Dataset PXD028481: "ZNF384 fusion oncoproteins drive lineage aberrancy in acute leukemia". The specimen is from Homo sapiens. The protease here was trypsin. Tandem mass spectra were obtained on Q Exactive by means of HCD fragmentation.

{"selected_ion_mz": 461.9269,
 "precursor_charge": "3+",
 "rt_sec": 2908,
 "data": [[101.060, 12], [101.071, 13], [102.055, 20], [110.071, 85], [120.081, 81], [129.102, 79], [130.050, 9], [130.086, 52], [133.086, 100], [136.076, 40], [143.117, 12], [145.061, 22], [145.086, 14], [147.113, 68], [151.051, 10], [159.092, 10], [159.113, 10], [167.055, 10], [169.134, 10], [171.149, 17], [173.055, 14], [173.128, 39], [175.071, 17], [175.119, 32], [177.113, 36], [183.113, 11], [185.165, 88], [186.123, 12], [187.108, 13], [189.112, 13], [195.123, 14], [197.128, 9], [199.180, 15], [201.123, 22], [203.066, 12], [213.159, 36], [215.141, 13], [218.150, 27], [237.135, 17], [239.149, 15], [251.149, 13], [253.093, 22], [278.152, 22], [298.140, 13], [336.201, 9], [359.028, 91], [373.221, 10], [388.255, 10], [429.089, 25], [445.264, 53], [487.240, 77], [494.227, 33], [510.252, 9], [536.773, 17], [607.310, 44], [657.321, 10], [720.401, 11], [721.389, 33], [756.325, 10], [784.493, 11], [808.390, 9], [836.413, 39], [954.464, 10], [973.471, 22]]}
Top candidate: VLVVHDGFEGLAK
Estimated confidence: confident, 99%
Modifications: none
Chemical formula: C64H102N16O18
Monoisotopic mass: 1382.7558 Da
Cleavages seen: 9 of 12
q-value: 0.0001
Protein match: ATP-dependent 6-phosphofructokinase, muscle type (PFKM, P08237)
Protein positions: 433-445
Taxon: Homo sapiens
Observed mass: 1382.759 Da
Order taken from the database: V1-L2, F8-E9, G10-L11
Assigned peaks:
a2+: 185.165
Imm-H: 110.071
Imm-F: 120.081
y1-H2O+: 129.102
y9++: 487.240
y1+: 147.113
y1-NH3+: 130.086
y8+: 836.413
b2+: 213.159
y7+: 721.389
y2+: 218.150
y2-NH3+: 201.123
y9+: 973.471
Imm-E: 102.055
y10++: 536.773
b7+: 720.401
y4+: 388.255
VVH internal: 336.201